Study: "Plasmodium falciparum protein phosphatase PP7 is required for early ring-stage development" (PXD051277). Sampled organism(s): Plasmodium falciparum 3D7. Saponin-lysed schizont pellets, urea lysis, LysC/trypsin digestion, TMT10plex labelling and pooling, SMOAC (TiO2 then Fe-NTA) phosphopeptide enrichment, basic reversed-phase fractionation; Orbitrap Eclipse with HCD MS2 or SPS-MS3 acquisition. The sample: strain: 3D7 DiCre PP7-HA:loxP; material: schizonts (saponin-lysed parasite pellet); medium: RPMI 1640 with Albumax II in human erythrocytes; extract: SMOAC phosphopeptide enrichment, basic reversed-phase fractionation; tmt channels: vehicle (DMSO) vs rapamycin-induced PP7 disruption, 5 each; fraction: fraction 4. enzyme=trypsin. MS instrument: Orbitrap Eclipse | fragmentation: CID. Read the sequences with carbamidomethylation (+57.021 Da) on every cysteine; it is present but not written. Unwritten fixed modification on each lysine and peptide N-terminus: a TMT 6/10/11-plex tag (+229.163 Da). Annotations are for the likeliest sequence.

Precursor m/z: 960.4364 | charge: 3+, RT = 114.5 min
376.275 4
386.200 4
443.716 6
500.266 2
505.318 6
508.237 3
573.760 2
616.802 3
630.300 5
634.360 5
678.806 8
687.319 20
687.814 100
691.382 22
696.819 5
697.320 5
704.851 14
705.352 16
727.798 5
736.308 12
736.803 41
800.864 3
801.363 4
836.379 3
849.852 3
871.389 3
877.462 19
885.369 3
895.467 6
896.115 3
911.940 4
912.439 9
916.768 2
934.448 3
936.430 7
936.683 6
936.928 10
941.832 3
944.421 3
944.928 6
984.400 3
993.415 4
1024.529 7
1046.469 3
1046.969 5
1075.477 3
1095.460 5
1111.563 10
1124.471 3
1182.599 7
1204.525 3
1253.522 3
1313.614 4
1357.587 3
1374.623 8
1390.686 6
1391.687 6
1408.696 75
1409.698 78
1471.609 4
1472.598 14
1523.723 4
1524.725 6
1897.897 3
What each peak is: 376.275 = y1, 500.266 = b3-H3PO4, 505.318 = y2, 634.360 = y3, 687.319 = b10-H3PO4 2+, 691.382 = y4, 704.851 = y10 2+, 705.352 = y10 2+ M+1, 727.798 = b10-NH3 2+, 736.308 = b10 2+, 877.462 = y5, 993.415 = b15-NH3 2+, 1024.529 = y6, 1111.563 = y7, 1182.599 = y8, 1390.686 = y10-H2O, 1391.687 = y10-H2O M+1, 1408.696 = y10, 1409.698 = y10 M+1, 1471.609 = b10, 1523.723 = y11, 1524.725 = y11 M+1
Leading candidate: SNS[Phospho]RNDEMLDPEASFWGEEK
Confidence in the match: 65%
Lower-ranked matches: S[Phospho]NSRNDEMLDPEASFWGEEK, 35%
Source protein: Apical membrane antigen 1 (PF3D7_1133400, Q7KQK5)
Protein's organism: Plasmodium falciparum
Observed mass: 2878.287 Da